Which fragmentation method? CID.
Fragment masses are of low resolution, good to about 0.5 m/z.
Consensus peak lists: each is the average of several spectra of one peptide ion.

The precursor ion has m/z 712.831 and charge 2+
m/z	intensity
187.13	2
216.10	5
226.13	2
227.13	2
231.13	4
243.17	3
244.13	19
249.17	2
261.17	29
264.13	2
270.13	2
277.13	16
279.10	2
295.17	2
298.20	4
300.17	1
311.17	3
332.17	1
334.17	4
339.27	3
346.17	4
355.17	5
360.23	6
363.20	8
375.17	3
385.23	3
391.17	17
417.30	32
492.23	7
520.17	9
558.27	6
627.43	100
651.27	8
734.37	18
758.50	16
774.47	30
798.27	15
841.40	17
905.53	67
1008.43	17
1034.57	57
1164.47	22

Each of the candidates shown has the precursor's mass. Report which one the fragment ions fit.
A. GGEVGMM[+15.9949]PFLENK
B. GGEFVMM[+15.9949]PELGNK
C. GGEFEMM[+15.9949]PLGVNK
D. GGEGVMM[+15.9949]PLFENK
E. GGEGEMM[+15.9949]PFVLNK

C
Number of matched b and y ions: 3 for A, 5 for B, 14 for C, 3 for D and 3 for E.

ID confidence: high
Other possibilities: GGEFEM[+15.9949]MPLGVNK (very low)
Identified fragments (first sequence): a3 = 216.10, b3-H2O = 226.13, y2-H2O = 243.17, b3 = 244.13, y2 = 261.17, y3 = 360.23, a4 = 363.20, b4 = 391.17, y4 = 417.30, a5 = 492.23, b5 = 520.17, y6 = 627.43, b6 = 651.27, y7 = 774.47, b7 = 798.27, y8 = 905.53, b9 = 1008.43, y9 = 1034.57, b11 = 1164.47